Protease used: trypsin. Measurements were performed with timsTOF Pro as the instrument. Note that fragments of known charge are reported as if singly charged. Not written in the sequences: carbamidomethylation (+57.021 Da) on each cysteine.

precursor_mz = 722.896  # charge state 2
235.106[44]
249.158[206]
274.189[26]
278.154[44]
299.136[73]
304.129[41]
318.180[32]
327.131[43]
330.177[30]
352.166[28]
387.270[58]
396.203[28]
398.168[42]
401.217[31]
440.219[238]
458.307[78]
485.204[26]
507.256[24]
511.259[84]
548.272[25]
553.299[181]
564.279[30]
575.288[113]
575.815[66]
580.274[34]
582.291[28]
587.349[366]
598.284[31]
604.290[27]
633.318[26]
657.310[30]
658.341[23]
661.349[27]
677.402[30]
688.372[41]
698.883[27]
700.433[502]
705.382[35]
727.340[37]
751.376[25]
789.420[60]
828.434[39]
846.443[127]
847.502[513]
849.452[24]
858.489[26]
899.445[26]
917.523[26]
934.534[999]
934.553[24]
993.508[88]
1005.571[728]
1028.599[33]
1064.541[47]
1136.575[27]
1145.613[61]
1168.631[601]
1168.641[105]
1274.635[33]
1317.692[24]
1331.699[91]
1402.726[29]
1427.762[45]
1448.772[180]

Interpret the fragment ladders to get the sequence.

With m/z 722.896 and charge 2+, the precursor has a neutral mass of 1443.777 Da.

y series | from C-terminus | start H2O + H+ (19.018):
y2 274.189: +255.171 = a gap (could be R + V, in either order)
y3 387.270: +113.081 = L/I
y4 458.307: +71.037 = A
y5 587.349: +129.042 = E
y6 700.433: +113.084 = L/I
y7 847.502: +147.069 = F
y8 934.534: +87.032 = S
y9 1005.571: +71.037 = A
y10 1168.631: +163.060 = Y
y11 1331.699: +163.068 = Y
The last y ion falls 113.09 short of MH+, which corresponds to L/I

From a start of one proton (1.007), the b ions read from the N-terminal end:
b? 440.219: +439.212 = an unassigned stretch
b? 511.259: +71.040 = A
b? 598.284: +87.025 = S

These singly charged ions give only part of the sequence: LYYASFLEAL<255.171>. Mass does not tell L from I, so L stands for either.

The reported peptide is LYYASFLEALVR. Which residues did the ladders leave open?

The gap of 255.171 is VR, calculated 255.170.
Whole peptide: calculated 1443.776 Da, measured 1443.777.

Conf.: confident, 99%
Peak labels: 235.11 internal YA; 249.16 a2+; 274.19 y2+; 299.14 internal YY-CO; 327.13 internal YY; 387.27 y3+; 398.17 internal YYA; 440.22 b3+; 458.31 y4+; 485.20 internal YYAS; 511.26 b4+; 575.82 y10-H2O++; 580.27 b5-H2O+; 587.35 y5+; 598.28 b5+; 700.43 y6+; 727.34 b6-H2O+; 847.50 y7+; 934.53 y8+; 1005.57 y9+; 1168.63 y10+; 1331.70 y11+